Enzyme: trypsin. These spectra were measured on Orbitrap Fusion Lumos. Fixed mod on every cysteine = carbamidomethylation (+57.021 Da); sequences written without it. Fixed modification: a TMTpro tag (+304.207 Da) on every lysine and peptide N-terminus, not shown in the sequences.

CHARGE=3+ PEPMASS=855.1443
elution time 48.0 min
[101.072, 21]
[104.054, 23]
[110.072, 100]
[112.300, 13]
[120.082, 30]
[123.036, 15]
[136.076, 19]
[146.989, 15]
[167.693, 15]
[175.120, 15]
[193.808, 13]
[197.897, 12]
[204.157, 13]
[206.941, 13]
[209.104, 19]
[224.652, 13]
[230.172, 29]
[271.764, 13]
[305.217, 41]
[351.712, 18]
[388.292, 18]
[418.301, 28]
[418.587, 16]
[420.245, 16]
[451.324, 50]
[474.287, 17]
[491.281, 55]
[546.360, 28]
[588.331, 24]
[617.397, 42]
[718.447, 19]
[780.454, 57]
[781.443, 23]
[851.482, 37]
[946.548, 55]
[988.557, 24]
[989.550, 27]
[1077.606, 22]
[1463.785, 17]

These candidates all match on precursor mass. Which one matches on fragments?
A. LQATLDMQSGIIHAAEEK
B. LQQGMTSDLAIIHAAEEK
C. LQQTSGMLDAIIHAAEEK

A, peptide LQATLDMQSGIIHAAEEK.

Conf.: secure
Peak labels: 101.072 -> imm(Q), 104.054 -> imm(M), 110.072 -> imm(H), 209.104 -> internal HA, 305.217 -> cleaved tag, 418.301 -> b1, 451.324 -> y1, 546.360 -> b2, 617.397 -> b3, 718.447 -> b4, 780.454 -> y4, 851.482 -> y5, 946.548 -> b6, 988.557 -> y6, 1077.606 -> b7